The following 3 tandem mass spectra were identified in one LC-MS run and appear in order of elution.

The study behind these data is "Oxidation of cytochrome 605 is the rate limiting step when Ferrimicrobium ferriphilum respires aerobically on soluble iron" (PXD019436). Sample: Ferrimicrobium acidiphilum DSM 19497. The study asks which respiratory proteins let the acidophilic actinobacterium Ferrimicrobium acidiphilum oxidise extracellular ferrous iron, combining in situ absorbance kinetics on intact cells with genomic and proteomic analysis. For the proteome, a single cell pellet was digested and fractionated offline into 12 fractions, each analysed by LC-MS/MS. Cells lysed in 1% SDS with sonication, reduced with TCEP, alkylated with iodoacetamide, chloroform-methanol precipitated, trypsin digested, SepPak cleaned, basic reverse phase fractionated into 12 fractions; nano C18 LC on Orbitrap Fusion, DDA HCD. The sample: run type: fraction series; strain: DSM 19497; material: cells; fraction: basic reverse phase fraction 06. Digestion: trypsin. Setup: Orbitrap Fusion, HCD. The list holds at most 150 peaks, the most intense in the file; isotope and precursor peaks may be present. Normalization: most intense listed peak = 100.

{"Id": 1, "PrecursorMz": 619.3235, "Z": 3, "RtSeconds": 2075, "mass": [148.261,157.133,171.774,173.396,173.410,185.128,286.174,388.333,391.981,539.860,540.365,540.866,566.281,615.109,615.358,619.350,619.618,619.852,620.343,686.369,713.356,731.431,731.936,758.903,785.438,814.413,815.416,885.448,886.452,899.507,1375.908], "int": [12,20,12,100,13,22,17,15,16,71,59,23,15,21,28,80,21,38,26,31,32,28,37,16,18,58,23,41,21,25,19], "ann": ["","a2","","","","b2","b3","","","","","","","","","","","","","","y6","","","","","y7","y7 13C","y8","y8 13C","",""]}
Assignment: ALTVQSVGSQATFNAFSK (90%)
Monoisotopic mass: 1854.9476 Da; Source protein: Foldase protein PrsA (prsA, A0A0D8FUV8)

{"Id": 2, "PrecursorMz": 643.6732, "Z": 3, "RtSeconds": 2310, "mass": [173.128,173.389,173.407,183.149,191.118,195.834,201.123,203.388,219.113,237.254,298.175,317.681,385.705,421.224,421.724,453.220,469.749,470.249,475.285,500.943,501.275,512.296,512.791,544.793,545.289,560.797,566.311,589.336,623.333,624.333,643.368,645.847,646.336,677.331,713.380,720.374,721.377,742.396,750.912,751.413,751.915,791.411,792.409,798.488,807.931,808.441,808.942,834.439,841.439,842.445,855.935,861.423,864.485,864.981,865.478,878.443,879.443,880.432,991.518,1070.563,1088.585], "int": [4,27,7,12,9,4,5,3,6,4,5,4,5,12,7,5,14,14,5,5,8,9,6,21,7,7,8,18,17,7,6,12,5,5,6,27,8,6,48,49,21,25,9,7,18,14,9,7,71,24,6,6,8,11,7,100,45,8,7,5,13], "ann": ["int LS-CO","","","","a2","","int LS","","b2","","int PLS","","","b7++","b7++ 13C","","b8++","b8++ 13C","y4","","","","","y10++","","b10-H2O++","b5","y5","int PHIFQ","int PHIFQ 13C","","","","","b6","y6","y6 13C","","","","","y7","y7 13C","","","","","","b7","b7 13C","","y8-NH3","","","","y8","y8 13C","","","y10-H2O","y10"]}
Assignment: AFPHIFQPLSAMNSQIK (99%)
Monoisotopic mass: 1927.9978 Da; Source protein: Uncharacterized protein (FEAC_18960, A0A0D8FVY4)

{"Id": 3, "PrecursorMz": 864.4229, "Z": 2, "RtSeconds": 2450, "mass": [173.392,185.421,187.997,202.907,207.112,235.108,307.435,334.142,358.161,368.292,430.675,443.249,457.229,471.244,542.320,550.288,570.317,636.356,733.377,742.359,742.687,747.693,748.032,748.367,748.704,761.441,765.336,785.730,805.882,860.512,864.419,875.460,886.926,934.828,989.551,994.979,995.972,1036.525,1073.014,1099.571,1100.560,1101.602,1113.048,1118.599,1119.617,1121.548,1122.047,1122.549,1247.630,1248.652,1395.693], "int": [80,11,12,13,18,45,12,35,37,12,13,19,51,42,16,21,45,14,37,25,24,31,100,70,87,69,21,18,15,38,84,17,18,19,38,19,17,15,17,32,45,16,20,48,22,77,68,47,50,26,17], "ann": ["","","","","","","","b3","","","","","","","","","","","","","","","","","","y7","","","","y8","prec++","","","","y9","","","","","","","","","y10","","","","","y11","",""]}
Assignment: ADFFEEEVGLETTLK (90%)
Monoisotopic mass: 1726.8301 Da; Source protein: Depupylase (dop, A0A0D8FXJ8)